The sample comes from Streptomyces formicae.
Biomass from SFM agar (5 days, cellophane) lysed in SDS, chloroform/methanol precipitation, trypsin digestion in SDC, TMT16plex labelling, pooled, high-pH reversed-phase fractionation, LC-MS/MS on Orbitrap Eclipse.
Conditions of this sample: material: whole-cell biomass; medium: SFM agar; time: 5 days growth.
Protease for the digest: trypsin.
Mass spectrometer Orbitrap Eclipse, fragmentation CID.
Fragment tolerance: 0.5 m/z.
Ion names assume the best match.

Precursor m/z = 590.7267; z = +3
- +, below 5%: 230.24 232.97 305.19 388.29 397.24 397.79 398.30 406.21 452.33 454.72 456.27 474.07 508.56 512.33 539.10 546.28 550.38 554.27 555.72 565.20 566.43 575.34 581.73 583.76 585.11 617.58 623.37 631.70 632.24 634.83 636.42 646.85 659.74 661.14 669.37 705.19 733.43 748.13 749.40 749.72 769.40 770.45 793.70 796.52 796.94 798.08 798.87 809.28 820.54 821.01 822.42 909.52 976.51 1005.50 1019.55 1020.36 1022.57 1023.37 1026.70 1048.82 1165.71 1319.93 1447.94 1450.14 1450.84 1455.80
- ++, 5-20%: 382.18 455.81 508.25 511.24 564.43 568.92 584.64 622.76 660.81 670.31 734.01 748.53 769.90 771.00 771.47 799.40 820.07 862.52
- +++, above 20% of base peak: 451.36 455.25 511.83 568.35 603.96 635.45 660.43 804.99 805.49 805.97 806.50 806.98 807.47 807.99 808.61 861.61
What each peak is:
ion	m/z
b3++	455.25
b5++	568.35
b6++	603.96
y5	861.61
b4++	511.83
y3	635.45
b7++	660.43
y1	451.36
y2	564.43
y4	748.53
parent-H2O+++	584.64
y5 iso1	862.52
y1 iso1	452.33
y4 iso1	749.40
y6	976.51
y3 iso1	636.42
b4	1022.57
b2++	397.79
Suggested sequence: (+304.21)-GK(+304.21)DILALK(+304.21)
Chance of being right: 0.99
PTMs: a TMTpro tag on the N-terminus, a TMTpro tag on K2 and a TMTpro tag on K8
Chemical formula: C63[13C]21H147N13[15N]6O20
Precursor error: -0.8 ppm
Explained intensity: 34%
Cleavages seen: 6 of 7
Organism: Streptomyces formicae
Precursor neutral mass: 1769.158 Da
Order not fixed by the main ion series: G1-K2